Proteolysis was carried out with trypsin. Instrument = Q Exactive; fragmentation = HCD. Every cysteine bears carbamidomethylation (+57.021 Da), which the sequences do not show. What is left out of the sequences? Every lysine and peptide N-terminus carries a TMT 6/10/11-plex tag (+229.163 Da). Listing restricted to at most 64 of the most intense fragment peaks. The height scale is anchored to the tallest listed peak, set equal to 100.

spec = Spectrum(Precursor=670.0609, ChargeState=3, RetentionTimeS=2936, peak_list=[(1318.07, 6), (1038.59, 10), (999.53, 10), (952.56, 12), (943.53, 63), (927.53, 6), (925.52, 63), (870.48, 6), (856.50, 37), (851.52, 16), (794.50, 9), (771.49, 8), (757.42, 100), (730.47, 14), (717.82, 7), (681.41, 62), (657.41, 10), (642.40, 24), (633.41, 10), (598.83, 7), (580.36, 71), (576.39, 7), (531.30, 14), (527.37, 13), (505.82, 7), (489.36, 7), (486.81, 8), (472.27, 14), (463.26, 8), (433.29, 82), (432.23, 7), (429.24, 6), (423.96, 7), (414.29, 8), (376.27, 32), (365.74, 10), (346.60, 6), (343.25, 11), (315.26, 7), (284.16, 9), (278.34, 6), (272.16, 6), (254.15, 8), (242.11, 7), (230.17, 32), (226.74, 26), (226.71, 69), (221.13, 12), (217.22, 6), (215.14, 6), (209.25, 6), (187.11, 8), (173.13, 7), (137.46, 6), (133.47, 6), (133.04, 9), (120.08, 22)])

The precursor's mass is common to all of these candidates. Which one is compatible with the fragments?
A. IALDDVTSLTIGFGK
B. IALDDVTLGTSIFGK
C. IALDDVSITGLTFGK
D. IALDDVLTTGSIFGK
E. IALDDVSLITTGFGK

Choose C, IALDDVSITGLTFGK. Matched fragment ions of the b and y series: 10 for A, 9 for B, 14 for C, 9 for D and 11 for E.

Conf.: very high, 99%
Explained peaks: 120.08 is imm. F; 187.11 is VS internal; 215.14 is IT internal; 230.17 is whole tag; 254.15 is ITG-H2O internal; 272.16 is ITG internal; 315.26 is a1; 343.25 is b1; 376.27 is y1; 414.29 is b2; 433.29 is y2; 527.37 is b3; 580.36 is y3; 642.40 is b4; 681.41 is y4; 757.42 is b5; 794.50 is y5; 851.52 is y6; 856.50 is b6; 925.52 is b7-H2O; 943.53 is b7; 952.56 is y7; 1038.59 is b8-H2O